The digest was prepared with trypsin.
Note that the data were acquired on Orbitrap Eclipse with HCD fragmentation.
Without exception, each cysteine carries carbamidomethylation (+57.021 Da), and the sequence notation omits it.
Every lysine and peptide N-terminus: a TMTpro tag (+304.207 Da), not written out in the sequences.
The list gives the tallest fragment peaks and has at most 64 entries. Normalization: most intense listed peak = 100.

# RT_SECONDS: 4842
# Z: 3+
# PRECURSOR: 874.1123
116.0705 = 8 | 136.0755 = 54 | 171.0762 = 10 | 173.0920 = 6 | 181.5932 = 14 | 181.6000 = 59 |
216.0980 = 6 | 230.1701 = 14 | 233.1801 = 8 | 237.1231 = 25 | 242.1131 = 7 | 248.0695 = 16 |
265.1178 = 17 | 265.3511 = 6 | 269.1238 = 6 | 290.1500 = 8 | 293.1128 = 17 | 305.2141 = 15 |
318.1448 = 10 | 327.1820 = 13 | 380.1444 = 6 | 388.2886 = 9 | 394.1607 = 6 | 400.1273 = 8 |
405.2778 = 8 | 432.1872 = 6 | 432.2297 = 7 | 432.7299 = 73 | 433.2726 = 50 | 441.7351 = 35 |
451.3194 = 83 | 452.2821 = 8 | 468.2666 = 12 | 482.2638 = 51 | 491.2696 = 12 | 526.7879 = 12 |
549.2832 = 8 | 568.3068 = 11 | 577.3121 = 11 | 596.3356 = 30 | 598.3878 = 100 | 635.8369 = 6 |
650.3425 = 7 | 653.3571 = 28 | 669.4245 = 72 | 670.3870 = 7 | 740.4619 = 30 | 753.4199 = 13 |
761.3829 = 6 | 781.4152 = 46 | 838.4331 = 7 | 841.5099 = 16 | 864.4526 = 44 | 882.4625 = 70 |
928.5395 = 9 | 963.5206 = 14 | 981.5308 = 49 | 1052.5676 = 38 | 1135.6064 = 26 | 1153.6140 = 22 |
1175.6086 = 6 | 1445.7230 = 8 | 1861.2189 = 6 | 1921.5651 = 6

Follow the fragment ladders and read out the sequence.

With m/z 874.1123 and charge 3+, the precursor has a neutral mass of 2619.315 Da.

y-ion ladder, read starting at the C-terminus, from H2O plus a proton (19.018):
y1 451.3194: +432.3016 = K(+304.21)
y2 598.3878: +147.0684 = F
y3 669.4245: +71.0367 = A
y4 740.4619: +71.0374 = A
y5 841.5099: +101.0480 = T
y6 928.5395: +87.0296 = S
y8 1175.6086: +247.0691 = a gap, perhaps C(+57.02) + S
From the end of the y ladder to the whole peptide (MH+): 1444.71 = a gap (residues unknown)

Here is the b series, read from the N-terminus and starting from a proton (1.007):
b1 433.2726: +432.2653 = Q with the terminal +304.21
b2 596.3356: +163.0630 = Y
b3 653.3571: +57.0215 = G
b4 781.4152: +128.0581 = Q
b5 882.4625: +101.0473 = T
b6 981.5308: +99.0683 = V
b7 1052.5676: +71.0368 = A
b8 1153.6140: +101.0464 = T
b10 1445.7230: +292.1090 = a gap, perhaps E + Y

Partial sequence: QYGQTVAT<gap 292.1090><gap 247.0691>STAAFK.

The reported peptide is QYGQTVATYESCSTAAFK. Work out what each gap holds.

292.1090 = YE (calculated 292.106)
247.0691 = SC[Carbamidomethyl] (calculated 247.063)
Its calculated mass is 2619.314 Da, and the precursor gives 2619.315.

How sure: 0.99
Ions assigned: y2 = 598.39; y1 = 451.32; y3 = 669.42; b5 = 882.46; imm. Y = 136.08; b1 = 433.27; b6 = 981.53; b4 = 781.42; b5-H2O = 864.45; b7 = 1052.57; y4 = 740.46; b2 = 596.34; b3 = 653.36; b8-H2O = 1135.61; TY-CO internal = 237.12; b8 = 1153.61; YE internal = 293.11; TY internal = 265.12; y5 = 841.51; SC internal = 248.07; whole tag = 305.21; b6-H2O = 963.52; a4 = 753.42; y6 = 928.54; b10 = 1445.72; a1 = 405.28; AAF internal = 290.15; YES internal = 380.14; y8 = 1175.61; TYE internal = 394.16; AT internal = 173.09